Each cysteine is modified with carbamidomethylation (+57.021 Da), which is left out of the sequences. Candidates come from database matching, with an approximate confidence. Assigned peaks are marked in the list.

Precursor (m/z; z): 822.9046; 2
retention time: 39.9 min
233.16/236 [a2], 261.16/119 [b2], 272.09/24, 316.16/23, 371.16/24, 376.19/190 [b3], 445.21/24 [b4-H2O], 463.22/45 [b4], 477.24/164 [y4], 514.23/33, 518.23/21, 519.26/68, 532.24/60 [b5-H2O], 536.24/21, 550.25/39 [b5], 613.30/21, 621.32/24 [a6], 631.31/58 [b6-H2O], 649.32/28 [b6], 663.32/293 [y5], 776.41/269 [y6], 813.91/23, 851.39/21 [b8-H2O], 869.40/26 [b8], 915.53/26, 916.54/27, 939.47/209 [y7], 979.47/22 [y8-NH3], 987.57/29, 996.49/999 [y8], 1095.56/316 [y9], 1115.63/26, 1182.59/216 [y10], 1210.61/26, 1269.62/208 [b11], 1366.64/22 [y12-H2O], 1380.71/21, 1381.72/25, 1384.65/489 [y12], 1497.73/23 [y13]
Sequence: FLDSSVGYLWTSNR
Probability correct: 99%
Mass error: +0.2 ppm | Matched intensity: 90% | Cleavages seen: 11 of 13 | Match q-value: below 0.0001 | Protein: Ycf48-like protein (hcf1364, A0A0D8FQT2) | Protein's organism: Ferrimicrobium acidiphilum | Neutral mass: 1643.795 Da

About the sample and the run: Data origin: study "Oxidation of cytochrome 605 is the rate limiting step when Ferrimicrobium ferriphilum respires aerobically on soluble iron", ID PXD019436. Species of origin: Ferrimicrobium acidiphilum DSM 19497. Sample conditions: strain: DSM 19497; material: cells. Protein cleavage by trypsin. Which instrument and fragmentation? Orbitrap Fusion and HCD.